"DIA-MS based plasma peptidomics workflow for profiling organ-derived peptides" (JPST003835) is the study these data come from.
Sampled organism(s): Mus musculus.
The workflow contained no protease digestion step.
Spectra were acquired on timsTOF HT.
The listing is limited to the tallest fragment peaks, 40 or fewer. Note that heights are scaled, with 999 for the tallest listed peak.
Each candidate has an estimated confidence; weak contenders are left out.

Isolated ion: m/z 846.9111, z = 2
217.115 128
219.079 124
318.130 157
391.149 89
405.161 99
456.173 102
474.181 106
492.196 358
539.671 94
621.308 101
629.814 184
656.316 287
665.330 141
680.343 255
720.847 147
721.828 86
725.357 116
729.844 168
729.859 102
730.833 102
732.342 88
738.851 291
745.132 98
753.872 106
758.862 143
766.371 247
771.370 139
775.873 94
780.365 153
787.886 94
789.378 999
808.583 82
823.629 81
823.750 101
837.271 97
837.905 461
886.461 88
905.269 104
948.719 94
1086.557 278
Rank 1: MSPVLRDSTVSSSETP (90%)
PTMs: none
Molecular formula: C69H117N19O28S
Calculated monoisotopic mass: 1691.8036 Da
Mass error: +2.4 ppm
Bond coverage: 4 of 15
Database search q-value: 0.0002
Organism: Mus musculus
Observed mass: 1691.808 Da
Order taken from the database: M1-S2, P3-V10, S11-E14
Annotated peaks:
789.378  b15++
837.905  parent-H2O++
738.851  b14++
1086.557  b10+
680.343  y13-H2O++
729.844  b14-H2O++
318.130  SET internal
780.365  b15-H2O++
665.330  b13-H2O++
217.115  y2+
219.079  b2+
405.161  SSET internal